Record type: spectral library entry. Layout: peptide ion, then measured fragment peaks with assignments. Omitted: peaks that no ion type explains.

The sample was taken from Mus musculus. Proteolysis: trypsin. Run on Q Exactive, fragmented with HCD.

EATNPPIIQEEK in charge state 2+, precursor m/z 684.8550
129.103	9	y1-H2O
147.113	9	y1
173.092	10	a2
183.077	11	b2-H2O
198.088	8	int(TN-H2O)
201.088	13	b2
216.099	17	int(TN)
276.156	5	y2
284.125	13	b3-H2O
302.135	7	b3
398.166	9	b4-H2O
428.744	6	y7++
477.270	56	y8++
533.259	6	y4
646.344	11	y5
678.383	4	int(PPIIQE)
856.479	34	y7
935.523	4	y8-H2O
953.532	100	y8
1067.576	9	y9
Match confidence: 99%

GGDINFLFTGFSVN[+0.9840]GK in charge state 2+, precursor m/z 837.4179
120.081	89	immonium F
129.102	67	y1-H2O
130.086	14	y1-NH3
147.113	54	y1
201.124	47	int(DI-CO)
204.135	15	y2
207.113	56	int(FS-CO)
229.119	20	int(DI)
230.078	27	b3
235.108	49	int(FS)
262.120	15	int(NF)
315.167	14	a4
319.161	50	y3
343.165	13	b4
375.202	21	int(INF)
418.229	15	y4
440.178	22	b5-NH3
505.262	15	y5
604.269	14	b6
652.333	14	y6
709.354	21	y7
810.400	54	y8
957.468	82	y9
1070.546	100	y10
1217.624	26	y11
1331.667	20	y12
Match confidence: 90%

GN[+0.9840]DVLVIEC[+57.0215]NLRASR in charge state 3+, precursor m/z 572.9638
173.056	7	b2
175.119	6	y1
185.165	9	int(VL-CO)
213.160	7	int(VL)
270.071	4	b3-H2O
288.083	28	b3
359.157	11	a4
387.152	9	b4
438.727	9	y7++
472.244	4	a5
500.236	4	b5
503.249	15	y8++
559.792	50	y9++
609.326	81	y10++
665.868	100	y11++
715.403	11	y12++
772.916	12	y13++
988.469	4	y8-NH3
Match confidence: 98%

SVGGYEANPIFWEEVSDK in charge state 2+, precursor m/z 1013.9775
147.113	13	y1
159.113	14	a2
278.113	15	int(GGY)
293.113	10	int(YE)
349.172	18	y3
448.238	8	y4
575.246	10	b6-H2O
577.283	12	y5
646.284	8	b7-H2O
706.321	14	y6
761.313	11	b8-NH3
892.402	24	y7
1039.477	29	y8
1152.567	8	y9
1249.613	100	y10
1363.662	35	y11
1434.690	36	y12
1563.717	16	y13
Match confidence: 99%

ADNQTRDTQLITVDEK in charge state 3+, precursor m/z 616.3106
129.103	16	y1-H2O
147.113	11	y1
159.077	12	a2
187.072	17	b2
258.145	29	y2-H2O
276.156	38	y2
391.183	31	y3
442.697	13	b8-H2O++
490.253	19	y4
506.728	11	b9-H2O++
507.222	13	b9-NH3++
515.732	15	b9++
591.300	100	y5
704.384	72	y6
709.880	26	y12++
773.911	11	y13++
817.469	39	y7
830.930	27	y14++
888.444	13	y15++
902.402	12	b8
1030.456	35	b9
1143.544	20	b10
Match confidence: 99%